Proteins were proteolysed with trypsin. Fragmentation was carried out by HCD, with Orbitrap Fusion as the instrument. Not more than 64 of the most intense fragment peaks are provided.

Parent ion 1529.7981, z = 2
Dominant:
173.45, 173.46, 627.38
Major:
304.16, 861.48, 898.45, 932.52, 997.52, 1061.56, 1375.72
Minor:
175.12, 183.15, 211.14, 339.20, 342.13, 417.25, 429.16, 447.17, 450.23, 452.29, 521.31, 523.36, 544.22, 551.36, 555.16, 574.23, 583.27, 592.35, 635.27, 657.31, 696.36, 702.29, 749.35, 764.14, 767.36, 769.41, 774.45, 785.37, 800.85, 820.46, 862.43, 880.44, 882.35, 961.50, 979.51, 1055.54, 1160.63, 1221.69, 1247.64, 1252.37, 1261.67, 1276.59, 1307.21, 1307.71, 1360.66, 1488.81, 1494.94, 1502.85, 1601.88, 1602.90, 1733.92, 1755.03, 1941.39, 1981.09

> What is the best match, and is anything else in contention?
1) TTDEPLGALVGGNTMLINTVEASFPLIER [0.99]

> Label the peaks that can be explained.
627.38 y5, 861.48 y7, 1061.56 y9, 1375.72 y12, 898.45 b9, 932.52 y8, 997.52 b10, 304.16 y2, 774.45 y6, 452.29 int PLGAL, 785.37 b8, 175.12 y1, 339.20 int PLGA, 551.36 int PLGALV, 447.17 b4, 767.36 b8-H2O, 880.44 b9-H2O, 1488.81 y13, 417.25 y3, 1261.67 y11, 979.51 b10-H2O, 657.31 b6, 1160.63 y10, 211.14 int PL, 544.22 b5, 342.13 int DEP, 183.15 int PL-CO, 429.16 b4-H2O, 1601.88 y14

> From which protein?
Outer membrane protein assembly factor BamA (SMUL_0310, A0AA86E1C2, Sulfurospirillum multivorans), residues 654 to 682.